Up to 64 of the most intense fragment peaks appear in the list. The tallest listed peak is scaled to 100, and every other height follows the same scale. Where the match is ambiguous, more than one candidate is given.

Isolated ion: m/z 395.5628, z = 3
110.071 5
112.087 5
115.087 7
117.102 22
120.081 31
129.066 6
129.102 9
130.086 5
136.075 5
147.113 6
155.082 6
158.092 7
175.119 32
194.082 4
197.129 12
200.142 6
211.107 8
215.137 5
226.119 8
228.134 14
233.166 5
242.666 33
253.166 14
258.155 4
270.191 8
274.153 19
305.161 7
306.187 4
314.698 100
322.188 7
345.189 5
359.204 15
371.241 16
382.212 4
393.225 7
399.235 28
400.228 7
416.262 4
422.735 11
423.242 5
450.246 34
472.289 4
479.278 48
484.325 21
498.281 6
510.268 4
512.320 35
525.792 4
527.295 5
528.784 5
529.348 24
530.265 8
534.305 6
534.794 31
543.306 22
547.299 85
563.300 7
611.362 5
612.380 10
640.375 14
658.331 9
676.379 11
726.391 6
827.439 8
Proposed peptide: VQLTDIRPSR
Confidence in the match: very strong, 99%
Runners-up: -
Molecular formula: C50H89N17O16; Mass error: -0.6 ppm; Intensity explained: 37%; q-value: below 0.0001; Protein match: Anosmin-1 (ANOS1, P23352); Observed mass: 1183.667 Da
Peak labels: 112.087 = imm R-NH3 | 158.092 = y1-NH3 | 175.119 = y1 | 200.142 = a2 | 211.107 = b2-NH3 | 228.134 = b2 | 258.155 = y4++ | 306.187 = y5-NH3++ | 314.698 = y5++ | 359.204 = y3 | 422.735 = y7++ | 479.278 = y8++ | 498.281 = y4-NH3 | 534.305 = y9-H2O++ | 534.794 = y9-NH3++ | 543.306 = y9++ | 611.362 = y5-NH3 | 726.391 = y6-NH3 | 827.439 = y7-NH3

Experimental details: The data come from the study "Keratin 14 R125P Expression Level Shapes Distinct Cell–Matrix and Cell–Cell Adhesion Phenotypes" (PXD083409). Sampled organism(s): Homo sapiens. Recorded for this sample: material: integrin adhesion complexes from keratinocytes; time: 72 h culture; extract: DTBP-crosslinked integrin adhesion complex isolation, in-gel trypsin digestion. The peptides come from proteins digested with trypsin. These spectra were measured on Q Exactive HF.